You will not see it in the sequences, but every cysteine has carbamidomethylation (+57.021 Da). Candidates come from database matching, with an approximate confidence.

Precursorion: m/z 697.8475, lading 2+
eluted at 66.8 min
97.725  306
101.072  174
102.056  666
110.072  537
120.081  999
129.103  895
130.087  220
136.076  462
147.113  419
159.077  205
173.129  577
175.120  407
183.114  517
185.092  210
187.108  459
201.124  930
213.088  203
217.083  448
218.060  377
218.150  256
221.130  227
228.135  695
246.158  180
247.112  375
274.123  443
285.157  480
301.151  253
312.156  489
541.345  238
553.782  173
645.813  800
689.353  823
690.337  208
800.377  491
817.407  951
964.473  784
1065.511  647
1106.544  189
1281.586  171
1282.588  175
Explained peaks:
147.113: y1
218.150: y2
689.353: y6
817.407: y7
964.473: y8
1065.511: y9
1281.586: y11
201.124: b2
129.103: y1-H2O
130.087: y1-NH3
800.377: y7-NH3
183.114: b2-H2O
312.156: b3-H2O
173.129: a2
217.083: int SE
228.135: int NL
101.072: imm(Q)
102.056: imm(E)
120.081: imm(F)
1282.588: y11 isotope
Ranked matches:
1. LSETFQDENLAK (high, 99%)
Mods: none; Theoretical neutral mass: 1393.6725 Da; Precursor error: +5.7 ppm; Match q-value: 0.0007; Protein: Hydroxymethylglutaryl-CoA synthase (NEMVEDRAFT_v1g120697, A7SJQ1); Order taken from the database: D7-L10

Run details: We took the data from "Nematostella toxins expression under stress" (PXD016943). Sample origin: Nematostella vectensis. The study asks how abiotic stress affects venom (toxin) production in the sea anemone Nematostella vectensis from populations along a latitudinal cline. For proteomics, female polyps from a Massachusetts and a North Carolina population were exposed to a combined stress (heat, salinity, UV) or kept at control conditions, and their proteomes were compared by label-free quantification, with control and stress samples run in pairs and technical triplicates. Sample details: material: whole polyps (3 females pooled); strain: North Carolina population; treatment: control (20 °C, normal conditions). Proteins were cut into peptides with trypsin. The instrument in this experiment was Q Exactive; ions were fragmented by HCD.